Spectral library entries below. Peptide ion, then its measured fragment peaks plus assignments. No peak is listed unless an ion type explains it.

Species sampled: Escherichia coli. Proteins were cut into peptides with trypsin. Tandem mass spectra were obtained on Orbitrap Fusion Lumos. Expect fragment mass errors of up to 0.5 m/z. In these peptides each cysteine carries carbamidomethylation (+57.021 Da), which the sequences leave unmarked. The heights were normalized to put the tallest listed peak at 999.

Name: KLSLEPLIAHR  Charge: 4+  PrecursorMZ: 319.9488
158.08 308 y1-NH3
165.04 183 b3++
175.16 999 y1
214.19 204 a2
224.18 252 b2-H2O
242.13 400 b2
312.20 436 y2
329.20 237 b3
366.15 233 y3-NH3
383.18 837 y3
384.17 150 y3 isotope
414.29 306 a4
442.27 206 b4
496.24 944 y4
497.23 241 y4 isotope
609.33 527 y5
Conf.: 99%

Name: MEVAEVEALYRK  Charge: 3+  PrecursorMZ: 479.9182
136.08 921 immonium Y
147.07 294 y1
233.13 785 a2
261.09 701 b2
303.15 369 y2
360.14 414 b3
381.18 291 y6-H2O++
449.20 237 y3-NH3
466.18 358 y3
579.34 418 y4
633.30 256 y5-NH3
650.33 962 y5
651.15 443 y5 isotope
779.37 999 y6
878.43 919 y7
1007.48 478 y8
1078.65 311 y9
Conf.: 99%